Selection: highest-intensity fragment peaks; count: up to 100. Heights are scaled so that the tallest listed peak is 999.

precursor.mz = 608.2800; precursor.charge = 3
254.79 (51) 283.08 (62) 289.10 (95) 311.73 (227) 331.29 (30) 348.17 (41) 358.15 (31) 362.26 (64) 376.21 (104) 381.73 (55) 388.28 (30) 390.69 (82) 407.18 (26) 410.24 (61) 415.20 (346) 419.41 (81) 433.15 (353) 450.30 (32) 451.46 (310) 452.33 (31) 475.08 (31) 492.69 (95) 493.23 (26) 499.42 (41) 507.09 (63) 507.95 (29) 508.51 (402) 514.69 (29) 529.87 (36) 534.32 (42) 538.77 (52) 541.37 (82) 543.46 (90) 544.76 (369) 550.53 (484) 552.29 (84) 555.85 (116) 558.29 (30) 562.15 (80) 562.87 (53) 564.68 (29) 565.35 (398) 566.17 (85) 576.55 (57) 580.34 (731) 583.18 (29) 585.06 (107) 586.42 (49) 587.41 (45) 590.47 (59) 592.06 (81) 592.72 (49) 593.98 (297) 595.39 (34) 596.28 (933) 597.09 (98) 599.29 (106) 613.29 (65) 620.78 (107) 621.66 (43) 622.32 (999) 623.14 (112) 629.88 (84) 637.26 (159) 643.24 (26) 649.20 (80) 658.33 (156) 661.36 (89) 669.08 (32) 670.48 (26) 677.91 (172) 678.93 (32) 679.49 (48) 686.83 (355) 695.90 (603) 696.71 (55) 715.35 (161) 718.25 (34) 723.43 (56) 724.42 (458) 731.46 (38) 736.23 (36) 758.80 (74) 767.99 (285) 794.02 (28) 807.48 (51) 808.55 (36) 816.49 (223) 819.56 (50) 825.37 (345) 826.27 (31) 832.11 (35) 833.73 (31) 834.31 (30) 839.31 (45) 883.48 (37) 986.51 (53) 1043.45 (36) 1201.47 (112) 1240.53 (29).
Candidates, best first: {"[Acetyl]-MDSGFGSDFGGTGGGK[TMTpro]": "confident, 99%"}
Modified residues: acetylation on the N-terminus and a TMTpro tag on K16
Cleavages seen: 15 of 15
Taxon: Mus musculus
Ion assignments: {"y1": 451.46, "y2": 508.51, "y3": 565.35, "y4++": 311.73, "y5": 723.43, "y6++": 390.69, "y7++": 419.41, "y8++": 492.69, "y9++": 550.53, "y10++": 593.98, "y12++": 695.90, "y14++": 767.99, "y15++": 825.37, "b2": 289.10, "b3": 376.21, "b4": 433.15, "b5": 580.34, "b6": 637.26, "b8": 839.31, "b9": 986.51, "b10": 1043.45, "b12": 1201.47, "b13++": 629.88, "b14++": 658.33, "b15++": 686.83, "y9-H2O++": 541.37, "y10-H2O++": 585.06, "y13-H2O++": 715.35, "y15-H2O++": 816.49, "b3-H2O": 358.15, "b4-H2O": 415.20, "b5-H2O": 562.15, "b13-H2O++": 620.78, "b15-H2O++": 677.91, "a3": 348.17, "a5": 552.29, "y4 or y11++": 622.32, "y13++ or b7": 724.42, "y1 M+1": 452.33, "y3 M+1": 566.17}

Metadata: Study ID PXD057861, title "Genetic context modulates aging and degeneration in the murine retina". Sample organism: Mus musculus. Sample details: material: retina; mixed conditions: nine mouse strains at 4, 12 and 18 months, both sexes, plus pooled carrier channel. Cleavage enzyme: trypsin. Spectra from Orbitrap Eclipse, fragmentation method CID. Fragment tolerance: 0.5 m/z.